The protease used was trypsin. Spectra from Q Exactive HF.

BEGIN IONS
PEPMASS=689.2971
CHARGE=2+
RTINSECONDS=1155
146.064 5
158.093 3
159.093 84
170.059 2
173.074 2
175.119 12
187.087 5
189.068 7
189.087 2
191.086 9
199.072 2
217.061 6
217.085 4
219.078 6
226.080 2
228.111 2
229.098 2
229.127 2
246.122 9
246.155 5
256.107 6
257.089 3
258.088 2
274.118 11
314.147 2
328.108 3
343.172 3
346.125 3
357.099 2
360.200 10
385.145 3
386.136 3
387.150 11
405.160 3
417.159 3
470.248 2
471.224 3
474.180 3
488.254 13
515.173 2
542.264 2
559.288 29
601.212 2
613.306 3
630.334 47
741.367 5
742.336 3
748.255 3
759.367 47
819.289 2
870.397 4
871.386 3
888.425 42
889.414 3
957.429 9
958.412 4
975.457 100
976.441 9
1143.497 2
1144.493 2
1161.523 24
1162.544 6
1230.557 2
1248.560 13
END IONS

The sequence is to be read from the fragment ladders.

Taking the precursor at m/z 689.2971 with its charge of 2+, we get a neutral mass of 1376.580 Da.

The y series goes from the C-terminus, and its starting value is water plus a proton (19.018):
y1 175.119: +156.101 = R
y2 246.155: +71.036 = A
y3 360.200: +114.045 = N
y4 488.254: +128.054 = Q
y5 559.288: +71.034 = A
y6 630.334: +71.046 = A
y7 759.367: +129.033 = E
y8 888.425: +129.058 = E
y9 975.457: +87.032 = S
y10 1161.523: +186.066 = W
y11 1230.557: +69.034 = S(-18.01)
How far from the last y ion to MH+? 147.03 = M(+15.99)

Reading from the N-terminal end, the b series starts at a proton (1.007):
b(n) 217.061: +216.054 = residues not identified by this step
b(n) 748.255: +531.194 = residues not identified by this step
b(n) 819.289: +71.034 = A

It matches M[Oxidation]S[Dehydrated]WSEEAAQNAR, which is 1376.578 Da by calculation.

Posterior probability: 90%
Ion assignments:
- 158.09: y1-NH3
- 159.09: imm(W)
- 175.12: y1
- 189.07: a2
- 217.06: b2
- 228.11: S[Dehydrated]W-CO internal
- 229.13: y2-NH3
- 246.12: WS-CO internal
- 246.16: y2
- 256.11: S[Dehydrated]W internal
- 274.12: WS internal
- 314.15: AQN internal
- 343.17: y3-NH3
- 346.13: SEE internal
- 360.20: y3
- 417.16: SEEA internal
- 470.25: y4-H2O
- 471.22: y4-NH3
- 488.25: y4
- 542.26: y5-NH3
- 559.29: y5
- 601.21: b5-H2O
- 613.31: y6-NH3
- 630.33: y6
- 741.37: y7-H2O
- 742.34: y7-NH3
- 748.26: b6
- 759.37: y7
- 819.29: b7
- 870.40: y8-H2O
- 871.39: y8-NH3
- 888.43: y8
- 957.43: y9-H2O
- 958.41: y9-NH3
- 975.46: y9
- 1143.50: y10-H2O
- 1144.49: y10-NH3
- 1161.52: y10
- 1230.56: y11